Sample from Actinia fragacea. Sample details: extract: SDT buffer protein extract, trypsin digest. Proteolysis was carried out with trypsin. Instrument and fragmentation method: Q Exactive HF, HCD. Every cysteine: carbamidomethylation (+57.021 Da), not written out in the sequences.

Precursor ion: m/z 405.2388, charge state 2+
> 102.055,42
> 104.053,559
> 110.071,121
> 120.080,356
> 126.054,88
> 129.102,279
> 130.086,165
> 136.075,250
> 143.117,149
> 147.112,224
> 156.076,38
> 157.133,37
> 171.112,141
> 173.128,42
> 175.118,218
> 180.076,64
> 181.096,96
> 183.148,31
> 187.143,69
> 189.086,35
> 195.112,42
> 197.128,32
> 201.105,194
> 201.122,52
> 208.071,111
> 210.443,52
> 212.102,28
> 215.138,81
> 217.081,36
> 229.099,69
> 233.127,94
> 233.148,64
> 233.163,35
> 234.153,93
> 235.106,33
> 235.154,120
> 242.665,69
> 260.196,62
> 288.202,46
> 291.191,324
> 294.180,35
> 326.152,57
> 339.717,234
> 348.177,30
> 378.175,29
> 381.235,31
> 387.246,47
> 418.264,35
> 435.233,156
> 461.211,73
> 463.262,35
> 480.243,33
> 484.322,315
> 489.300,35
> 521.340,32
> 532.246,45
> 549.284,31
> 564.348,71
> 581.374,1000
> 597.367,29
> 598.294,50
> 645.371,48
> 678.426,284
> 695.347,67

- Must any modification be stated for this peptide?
  No modifications to list.

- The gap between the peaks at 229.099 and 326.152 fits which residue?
  They sit 97.053 apart, and that matches proline (P) (residue mass 97.053).

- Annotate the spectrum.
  {"y1": 175.118, "y2": 288.202, "y4": 484.322, "y4++": 242.665, "y5": 581.374, "y5++": 291.191, "y6": 678.426, "y6++": 339.717, "b2": 229.099, "b3": 326.152, "y4-NH3++": 234.153, "y5-NH3": 564.348, "a2": 201.105, "int. PP": 195.112, "int. PV": 197.128, "int. PPV": 294.180, "imm. M": 104.053}

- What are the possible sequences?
  1. MPPPVIR, 95%

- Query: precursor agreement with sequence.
  Calculated m/z 405.2387 implies an error of +0.1 ppm.